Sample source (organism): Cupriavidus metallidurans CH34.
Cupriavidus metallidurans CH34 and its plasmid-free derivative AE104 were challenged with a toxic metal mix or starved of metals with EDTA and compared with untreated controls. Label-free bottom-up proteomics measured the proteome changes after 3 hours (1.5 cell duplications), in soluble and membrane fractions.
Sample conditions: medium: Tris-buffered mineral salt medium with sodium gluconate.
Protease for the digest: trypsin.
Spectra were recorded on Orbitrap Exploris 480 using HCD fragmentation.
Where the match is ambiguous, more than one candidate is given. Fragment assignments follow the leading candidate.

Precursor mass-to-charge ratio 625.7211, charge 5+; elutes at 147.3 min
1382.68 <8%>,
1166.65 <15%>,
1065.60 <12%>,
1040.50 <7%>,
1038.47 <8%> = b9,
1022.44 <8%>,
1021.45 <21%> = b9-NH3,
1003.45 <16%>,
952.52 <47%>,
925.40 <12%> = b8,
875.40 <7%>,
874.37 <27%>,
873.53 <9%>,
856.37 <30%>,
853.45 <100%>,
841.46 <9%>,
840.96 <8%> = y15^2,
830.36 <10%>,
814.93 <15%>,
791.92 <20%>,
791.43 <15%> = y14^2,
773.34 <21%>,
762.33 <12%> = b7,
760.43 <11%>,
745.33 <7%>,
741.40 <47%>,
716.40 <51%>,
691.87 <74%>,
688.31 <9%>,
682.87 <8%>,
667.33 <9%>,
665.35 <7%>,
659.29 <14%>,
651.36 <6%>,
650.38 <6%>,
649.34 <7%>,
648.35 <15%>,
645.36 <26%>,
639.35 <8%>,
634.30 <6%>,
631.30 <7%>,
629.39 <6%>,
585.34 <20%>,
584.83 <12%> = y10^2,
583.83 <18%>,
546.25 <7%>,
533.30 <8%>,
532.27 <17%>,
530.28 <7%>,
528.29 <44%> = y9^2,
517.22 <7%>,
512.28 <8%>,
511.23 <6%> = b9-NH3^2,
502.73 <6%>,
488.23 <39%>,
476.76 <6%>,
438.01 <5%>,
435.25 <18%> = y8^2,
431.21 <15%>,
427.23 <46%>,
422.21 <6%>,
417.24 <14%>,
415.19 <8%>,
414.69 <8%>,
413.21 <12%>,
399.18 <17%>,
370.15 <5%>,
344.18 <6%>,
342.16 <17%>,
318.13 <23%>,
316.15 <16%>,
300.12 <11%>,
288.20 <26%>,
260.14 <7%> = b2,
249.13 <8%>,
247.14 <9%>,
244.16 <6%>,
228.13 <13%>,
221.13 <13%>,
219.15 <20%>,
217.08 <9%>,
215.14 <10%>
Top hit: KMQMGGEYLSAFTVGDQLLWGAAEPLRR (highly likely, 90%)
Modifications: none
Elemental formula: C139H218N38O40S2
Explained intensity: 12%
Protein match: Aspartate-semialdehyde dehydrogenase (asd, Q1LKH8)
Location: 343-370
Species: Cupriavidus metallidurans
Observed mass: 3123.569 Da
Probably mixed in: GHFGPYGGTFVSETLVHALDELR/4 at m/z 626.32, with y2 (288.20), b3 (342.16), b4 (399.18), y3 (417.24), y4 (532.27), y5 (645.36), b6 (659.29), b8 (773.34), y7 (853.45), y8 (952.52), y9 (1065.60), y10 (1166.65)